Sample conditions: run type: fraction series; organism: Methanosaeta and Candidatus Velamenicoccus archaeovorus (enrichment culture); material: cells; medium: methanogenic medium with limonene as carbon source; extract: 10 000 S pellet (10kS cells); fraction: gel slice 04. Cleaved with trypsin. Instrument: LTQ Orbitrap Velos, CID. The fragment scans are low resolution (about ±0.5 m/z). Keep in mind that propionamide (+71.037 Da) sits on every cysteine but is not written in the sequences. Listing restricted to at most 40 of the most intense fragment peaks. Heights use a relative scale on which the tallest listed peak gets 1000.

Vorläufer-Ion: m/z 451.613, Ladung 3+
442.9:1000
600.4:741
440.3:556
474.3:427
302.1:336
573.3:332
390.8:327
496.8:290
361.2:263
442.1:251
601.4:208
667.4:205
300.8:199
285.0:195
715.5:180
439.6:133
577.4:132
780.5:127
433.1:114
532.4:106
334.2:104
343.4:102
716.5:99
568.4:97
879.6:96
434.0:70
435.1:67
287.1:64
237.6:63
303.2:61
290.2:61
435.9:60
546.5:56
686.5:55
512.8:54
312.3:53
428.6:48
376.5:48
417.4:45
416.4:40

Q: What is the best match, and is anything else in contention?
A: KLTPQVLVIADR
Conf.: confident

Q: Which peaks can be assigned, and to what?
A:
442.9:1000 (unassigned)
600.4:741 (unassigned)
440.3:556 (b4 or b8++)
474.3:427 (y4)
302.1:336 (unassigned)
573.3:332 (y5)
390.8:327 (b7++)
496.8:290 (b9++ or y9-H2O++)
361.2:263 (y3)
442.1:251 (unassigned)
601.4:208 (unassigned)
667.4:205 (b6)
300.8:199 (unassigned)
285.0:195 (b5++)
715.5:180 (unassigned)
439.6:133 (unassigned)
577.4:132 (unassigned)
780.5:127 (b7)
433.1:114 (unassigned)
532.4:106 (b10++)
334.2:104 (b6++)
343.4:102 (unassigned)
716.5:99 (unassigned)
568.4:97 (b5)
879.6:96 (b8)
434.0:70 (unassigned)
435.1:67 (unassigned)
287.1:64 (y5++)
237.6:63 (y4++)
303.2:61 (unassigned)
290.2:61 (y2)
435.9:60 (unassigned)
546.5:56 (unassigned)
686.5:55 (y6)
512.8:54 (unassigned)
312.3:53 (unassigned)
428.6:48 (unassigned)
376.5:48 (unassigned)
417.4:45 (unassigned)
416.4:40 (unassigned)